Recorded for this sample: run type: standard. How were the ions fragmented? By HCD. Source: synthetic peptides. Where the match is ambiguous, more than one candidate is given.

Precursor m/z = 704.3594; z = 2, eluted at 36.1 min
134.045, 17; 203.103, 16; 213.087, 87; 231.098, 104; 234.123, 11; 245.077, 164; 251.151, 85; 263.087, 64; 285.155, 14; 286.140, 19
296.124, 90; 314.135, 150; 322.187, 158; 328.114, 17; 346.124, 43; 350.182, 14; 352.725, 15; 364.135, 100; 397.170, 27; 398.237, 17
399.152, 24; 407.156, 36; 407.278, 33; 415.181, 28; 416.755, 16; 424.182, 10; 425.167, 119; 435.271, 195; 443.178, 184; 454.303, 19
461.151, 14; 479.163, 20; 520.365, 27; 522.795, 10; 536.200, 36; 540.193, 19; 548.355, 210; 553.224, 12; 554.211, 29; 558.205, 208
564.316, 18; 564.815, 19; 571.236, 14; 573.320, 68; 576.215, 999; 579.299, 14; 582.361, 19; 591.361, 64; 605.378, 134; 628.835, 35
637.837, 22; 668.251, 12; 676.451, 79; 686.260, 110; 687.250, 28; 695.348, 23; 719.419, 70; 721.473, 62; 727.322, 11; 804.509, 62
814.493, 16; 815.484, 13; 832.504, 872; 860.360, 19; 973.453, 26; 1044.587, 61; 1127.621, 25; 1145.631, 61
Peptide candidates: {"LHAILGVQPDTED": "99%"}
Modifications: none; Elemental formula: C61H98N16O22; Calculated mass: 1406.7042 Da; Precursor mass error: +0.1 ppm; Cleavages seen: 11 of 12
Peaks accounted for: y5 at 576.215, b8 at 832.504, b5 at 548.355, y5-18 at 558.205, b4 at 435.271, internal PDTE at 443.178, y2-18 at 245.077, b3 at 322.187, internal PDT at 314.135, b6 at 605.378, y6-18 at 686.260, internal TE at 231.098, y3 at 364.135, internal PDT-18 at 296.124, internal PD at 213.087, b2 at 251.151, b11^2 at 573.320, y2 at 263.087, a8 at 804.509, b10 at 1044.587, b11 at 1145.631, y3-18 at 346.124, b12-18^2 at 628.835, a4 at 407.278, y6-17 at 687.250, a5 at 520.365, y9 at 973.453, b11-18 at 1127.621, p-18^2 at 695.348, b12^2 at 637.837, y4 at 479.163, y8 at 860.360, b11-18^2 13C at 564.815, b11-18^2 at 564.316, internal LGVQ at 398.237, y1 at 134.045, b8-18 at 814.493, b8^2 at 416.755, internal TE-28 at 203.103, b7^2 at 352.725, internal GVQ at 285.155, y4-18 at 461.151, b8-17 at 815.484, b10^2 at 522.795